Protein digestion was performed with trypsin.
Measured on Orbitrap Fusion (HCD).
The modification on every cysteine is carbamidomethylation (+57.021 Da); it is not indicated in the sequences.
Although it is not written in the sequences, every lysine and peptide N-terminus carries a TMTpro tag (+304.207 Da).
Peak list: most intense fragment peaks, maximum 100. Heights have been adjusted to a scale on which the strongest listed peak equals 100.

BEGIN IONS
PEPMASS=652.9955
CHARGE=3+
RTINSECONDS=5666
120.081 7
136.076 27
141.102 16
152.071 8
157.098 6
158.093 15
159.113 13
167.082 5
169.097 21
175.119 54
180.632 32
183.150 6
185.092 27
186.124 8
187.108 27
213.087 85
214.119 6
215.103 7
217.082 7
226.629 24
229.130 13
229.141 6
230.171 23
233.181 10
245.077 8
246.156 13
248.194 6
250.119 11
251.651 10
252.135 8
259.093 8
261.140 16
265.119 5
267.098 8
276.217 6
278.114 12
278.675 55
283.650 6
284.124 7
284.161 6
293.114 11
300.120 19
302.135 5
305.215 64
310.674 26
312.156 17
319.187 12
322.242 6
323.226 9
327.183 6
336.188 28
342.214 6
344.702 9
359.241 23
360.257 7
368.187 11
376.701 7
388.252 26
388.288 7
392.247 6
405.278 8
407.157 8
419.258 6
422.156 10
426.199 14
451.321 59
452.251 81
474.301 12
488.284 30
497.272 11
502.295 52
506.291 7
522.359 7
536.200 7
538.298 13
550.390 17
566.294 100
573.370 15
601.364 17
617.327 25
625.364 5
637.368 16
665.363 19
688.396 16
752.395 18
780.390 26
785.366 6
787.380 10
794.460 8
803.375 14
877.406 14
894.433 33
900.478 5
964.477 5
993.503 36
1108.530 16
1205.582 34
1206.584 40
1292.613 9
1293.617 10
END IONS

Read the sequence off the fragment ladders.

Precursor: m/z 652.9955; charge: 3+; neutral mass: 1955.965 Da.

Series: y; read from: C-terminus; start: water plus a proton (19.018):
y1 175.119: +156.101 = R
y2 246.156: +71.037 = A
y3 359.241: +113.085 = L/I
y4 488.284: +129.043 = E
y5 617.327: +129.043 = E
y6 780.390: +163.063 = Y
y7 894.433: +114.043 = N
y8 993.503: +99.070 = V
y9 1108.530: +115.027 = D
y10 1205.582: +97.052 = P
y11 1292.613: +87.031 = S
Going from the last y ion to the whole peptide (MH+): 664.36 = unidentified residues

From the N-terminus, the b series, with one proton (1.007) as its origin:
b1 452.251: +451.244 = M(+15.99) with the terminal +304.21
b2 566.294: +114.043 = N
b3 665.363: +99.069 = V
b4 752.395: +87.032 = S
b6 964.477: +212.082 = a mass that would fit D + P

M(ox)NVSPDVNYEELAR, calculated mass 1955.958 Da, is the peptide that was matched. The mass differences alone cannot distinguish L from I.

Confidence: high, 99%
Interpreted peaks: 175.119 is y1, 246.156 is y2, 359.241 is y3, 488.284 is y4, 617.327 is y5, 780.390 is y6, 894.433 is y7, 993.503 is y8, 1108.530 is y9, 1205.582 is y10, 1292.613 is y11, 452.251 is b1, 566.294 is b2, 665.363 is b3, 752.395 is b4, 964.477 is b6, 158.093 is y1-17, 229.130 is y2-17, 342.214 is y3-17, 877.406 is y7-17, 502.295 is b2-64, 601.364 is b3-64, 688.396 is b4-64, 900.478 is b6-64, 538.298 is a2, 637.368 is a3, 284.161 is int VSP, 300.120 is int SPD, 312.156 is int PDV, 407.157 is int NYE, 422.156 is int YEE, 426.199 is int PDVN, 536.200 is int NYEE, 136.076 is imm. Y, 305.215 is whole tag, 1206.584 is y10 isotope, 1293.617 is y11 isotope